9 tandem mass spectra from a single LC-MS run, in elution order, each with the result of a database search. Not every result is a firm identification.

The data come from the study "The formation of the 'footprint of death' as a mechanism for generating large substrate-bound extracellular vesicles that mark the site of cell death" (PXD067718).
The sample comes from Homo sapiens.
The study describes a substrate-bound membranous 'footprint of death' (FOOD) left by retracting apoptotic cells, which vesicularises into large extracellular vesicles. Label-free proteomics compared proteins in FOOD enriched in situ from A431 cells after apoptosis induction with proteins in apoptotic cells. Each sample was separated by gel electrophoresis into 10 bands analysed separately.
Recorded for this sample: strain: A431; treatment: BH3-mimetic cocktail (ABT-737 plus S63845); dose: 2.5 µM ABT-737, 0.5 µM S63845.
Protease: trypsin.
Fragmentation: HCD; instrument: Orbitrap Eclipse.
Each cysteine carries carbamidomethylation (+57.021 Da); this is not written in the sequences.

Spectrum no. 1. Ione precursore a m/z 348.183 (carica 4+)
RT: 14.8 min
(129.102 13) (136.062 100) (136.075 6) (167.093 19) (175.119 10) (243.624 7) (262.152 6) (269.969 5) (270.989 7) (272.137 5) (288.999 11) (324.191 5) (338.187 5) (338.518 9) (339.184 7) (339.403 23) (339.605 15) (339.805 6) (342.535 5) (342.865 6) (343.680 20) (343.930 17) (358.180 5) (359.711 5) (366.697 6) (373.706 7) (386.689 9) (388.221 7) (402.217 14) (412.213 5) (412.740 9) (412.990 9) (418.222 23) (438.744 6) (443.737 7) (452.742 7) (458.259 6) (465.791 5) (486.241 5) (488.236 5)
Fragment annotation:
- 338.187: y7(2+)
- 373.706: y8(2+) +A
- 343.680: p-H2O(4+)
- 343.930: p-NH3(4+)
Candidate sequences:
* EWQSLAGSPSSKL [0.60]

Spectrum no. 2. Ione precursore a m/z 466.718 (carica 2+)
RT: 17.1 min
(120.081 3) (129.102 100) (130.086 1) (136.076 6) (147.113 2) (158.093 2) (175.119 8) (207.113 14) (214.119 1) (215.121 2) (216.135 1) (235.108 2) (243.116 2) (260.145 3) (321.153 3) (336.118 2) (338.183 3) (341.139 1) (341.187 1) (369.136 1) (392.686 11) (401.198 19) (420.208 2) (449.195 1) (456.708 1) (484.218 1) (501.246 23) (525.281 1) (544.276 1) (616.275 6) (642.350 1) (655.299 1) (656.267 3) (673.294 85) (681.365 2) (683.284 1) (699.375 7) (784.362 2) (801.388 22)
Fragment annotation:
- 175.119: y1 +R
- 338.183: y2 +Y
- 501.246: y3 +Y
- 616.275: y4 +D
- 673.294: y5 +G
- 801.388: y6 +K
- 401.198: y6(2+)
- 260.145: b2 +MK
- 158.093: y1-NH3
- 321.153: y2-NH3
- 484.218: y3-NH3
- 656.267: y5-NH3
- 784.362: y6-NH3
- 392.686: y6-NH3(2+)
- 243.116: b2-NH3
- 336.118: internal GDY
- 136.076: imm Y
Candidate sequences:
* MKGDYYR [0.98]
Backbone bonds with an ion: 6 of 6; Order not shown by the fragments: none

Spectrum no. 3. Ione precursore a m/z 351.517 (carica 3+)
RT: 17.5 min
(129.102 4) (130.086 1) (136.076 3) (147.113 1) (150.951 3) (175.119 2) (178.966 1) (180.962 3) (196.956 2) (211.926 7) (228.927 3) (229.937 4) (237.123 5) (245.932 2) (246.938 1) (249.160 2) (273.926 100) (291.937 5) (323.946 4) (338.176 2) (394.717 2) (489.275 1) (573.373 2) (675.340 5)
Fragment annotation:
- 175.119: y1 +R
- 489.275: y4 +EGK
- 675.340: y6 +GE
- 338.176: y6(2+)
- 394.717: y7(2+) +L
- 237.123: a2
- 136.076: imm Y
Candidate sequences:
* TYLGEEGKR [0.90]
Backbone bonds with an ion: 4 of 8; From protein: N-terminal Xaa-Pro-Lys N-methyltransferase 1 (NTMT1, Q9BV86); Order not shown by the fragments: T1-Y2, G4-E5, E6-K8

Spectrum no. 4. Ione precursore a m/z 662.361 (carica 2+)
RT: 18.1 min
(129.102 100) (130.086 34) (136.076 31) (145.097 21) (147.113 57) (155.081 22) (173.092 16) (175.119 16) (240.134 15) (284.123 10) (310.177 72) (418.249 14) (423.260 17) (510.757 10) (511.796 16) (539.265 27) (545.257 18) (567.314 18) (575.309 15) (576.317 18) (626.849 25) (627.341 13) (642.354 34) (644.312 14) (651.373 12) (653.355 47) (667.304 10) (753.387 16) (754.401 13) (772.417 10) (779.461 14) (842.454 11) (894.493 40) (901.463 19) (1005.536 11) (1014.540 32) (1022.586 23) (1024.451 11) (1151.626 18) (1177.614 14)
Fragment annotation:
- 147.113: y1 +K
- 310.177: y2 +Y
- 423.260: y3 +I
- 651.373: y5 +VE
- 779.461: y6 +K
- 894.493: y7 +D
- 1022.586: y8 +K
- 511.796: y8(2+)
- 1151.626: y9 +E
- 576.317: y9(2+)
- 626.849: y10(2+) +T
- 173.092: b2 +AT
- 545.257: b5 +EKD
- 772.417: b7 +KV
- 901.463: b8 +E
- 1014.540: b9 +I
- 1177.614: b10 +Y
- 129.102: y1-H2O
- 130.086: y1-NH3
- 567.314: y9-H2O(2+)
- 155.081: b2-H2O
- 284.123: b3-H2O
- 754.401: b7-H2O
- 145.097: a2
- 653.355: p-H2O(2+)
- 136.076: imm Y
Candidate sequences:
* ATEKDKVEIYK [0.99]
Backbone bonds with an ion: 10 of 10; From protein: Exosome complex component CSL4 (EXOSC1, Q9Y3B2); Order not shown by the fragments: none

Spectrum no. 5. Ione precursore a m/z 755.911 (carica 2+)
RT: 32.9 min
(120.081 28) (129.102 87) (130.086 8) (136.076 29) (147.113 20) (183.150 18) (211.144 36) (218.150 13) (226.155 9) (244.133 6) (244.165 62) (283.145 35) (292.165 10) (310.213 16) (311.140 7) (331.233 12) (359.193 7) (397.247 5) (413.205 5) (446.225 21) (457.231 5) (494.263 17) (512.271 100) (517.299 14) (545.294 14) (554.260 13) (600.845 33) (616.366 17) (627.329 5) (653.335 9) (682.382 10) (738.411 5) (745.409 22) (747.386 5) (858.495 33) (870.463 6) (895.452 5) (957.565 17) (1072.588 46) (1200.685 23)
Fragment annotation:
- 147.113: y1 +K
- 218.150: y2 +A
- 331.233: y3 +L
- 517.299: y5 +GE
- 616.366: y6 +V
- 745.409: y7 +E
- 858.495: y8 +L
- 957.565: y9 +V
- 1072.588: y10 +D
- 1200.685: y11 +K
- 600.845: y11(2+)
- 682.382: y12(2+) +Y
- 311.140: b2 +FY
- 554.260: b4 +KD
- 653.335: b5 +V
- 895.452: b7 +LE
- 129.102: y1-H2O
- 130.086: y1-NH3
- 283.145: a2
- 292.165: internal YK
- 457.231: internal DVLE
- 120.081: imm F
- 136.076: imm Y
Candidate sequences:
* FYKDVLEVGELAK [0.99]
Backbone bonds with an ion: 11 of 12; From protein: N-alpha-acetyltransferase 50 (NAA50, Q9GZZ1); Order not shown by the fragments: G9-E10

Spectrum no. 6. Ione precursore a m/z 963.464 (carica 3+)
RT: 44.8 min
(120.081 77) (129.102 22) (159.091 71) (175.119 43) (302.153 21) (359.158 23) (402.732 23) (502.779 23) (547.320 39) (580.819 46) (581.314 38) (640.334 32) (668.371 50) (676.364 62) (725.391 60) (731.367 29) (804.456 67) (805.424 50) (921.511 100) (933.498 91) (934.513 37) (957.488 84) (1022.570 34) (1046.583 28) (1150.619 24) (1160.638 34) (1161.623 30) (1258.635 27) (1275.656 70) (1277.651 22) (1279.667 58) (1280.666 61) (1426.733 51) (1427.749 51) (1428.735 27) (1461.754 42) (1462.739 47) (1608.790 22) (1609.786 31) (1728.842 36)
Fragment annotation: -
Candidate sequences: no confident match

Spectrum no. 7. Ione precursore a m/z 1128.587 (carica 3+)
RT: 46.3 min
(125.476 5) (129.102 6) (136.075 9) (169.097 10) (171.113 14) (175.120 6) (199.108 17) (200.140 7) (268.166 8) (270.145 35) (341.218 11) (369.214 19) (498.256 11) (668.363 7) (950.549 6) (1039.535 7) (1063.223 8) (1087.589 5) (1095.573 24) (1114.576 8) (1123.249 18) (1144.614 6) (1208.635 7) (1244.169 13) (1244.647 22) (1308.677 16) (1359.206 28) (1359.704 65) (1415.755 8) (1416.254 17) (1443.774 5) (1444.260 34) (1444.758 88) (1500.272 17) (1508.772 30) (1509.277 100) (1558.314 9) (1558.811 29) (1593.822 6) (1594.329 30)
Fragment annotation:
- 175.120: y1 +R
- 1087.589: y9
- 199.108: b2 +TP
- 270.145: b3 +A
- 369.214: b4 +V
- 498.256: b5 +E
- 668.363: b7 +GL
- 171.113: a2
- 341.218: a4
Candidate sequences:
* TPAVEGLTEAEEEELRAELTKVEEEIVTLR [0.60]

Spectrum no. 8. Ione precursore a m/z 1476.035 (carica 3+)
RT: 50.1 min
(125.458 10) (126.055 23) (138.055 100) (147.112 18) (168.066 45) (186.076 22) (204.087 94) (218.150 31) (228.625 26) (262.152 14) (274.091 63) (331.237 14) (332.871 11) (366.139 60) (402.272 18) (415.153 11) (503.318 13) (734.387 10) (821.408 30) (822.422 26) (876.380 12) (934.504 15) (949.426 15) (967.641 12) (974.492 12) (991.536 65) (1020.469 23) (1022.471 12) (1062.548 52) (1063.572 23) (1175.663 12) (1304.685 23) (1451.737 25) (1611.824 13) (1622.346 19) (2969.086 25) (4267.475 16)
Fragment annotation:
- 147.112: y1 +K
- 218.150: y2 +A
- 331.237: y3 +I
- 402.272: y4 +A
- 503.318: y5 +T
- 734.387: y7 +CA
- 821.408: y8 +S
- 934.504: y9 +L
- 991.536: y10 +G
- 1062.548: y11 +A
- 1175.663: y12 +L
- 1304.685: y13 +E
- 1451.737: y14 +M[Oxidation]
- 949.426: b8
- 1020.469: b9 +A
- 974.492: y10-NH3
Candidate sequences:
* YLSQEEAQAVDQELFNEYQFSVDQLM[Oxidation]ELAGLSCATAIAK [0.90]
Backbone bonds with an ion: 15 of 38; From protein: NAD(P)H-hydrate epimerase (NAXE, Q8NCW5); Order not shown by the fragments: Y1-Q8, V10-L25, C33-A34

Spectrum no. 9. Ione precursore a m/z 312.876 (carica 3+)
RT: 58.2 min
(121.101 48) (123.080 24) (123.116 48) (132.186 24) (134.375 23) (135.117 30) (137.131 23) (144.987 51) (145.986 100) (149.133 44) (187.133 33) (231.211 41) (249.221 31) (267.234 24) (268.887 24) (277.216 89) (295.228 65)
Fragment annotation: -
Candidate sequences: no reliable match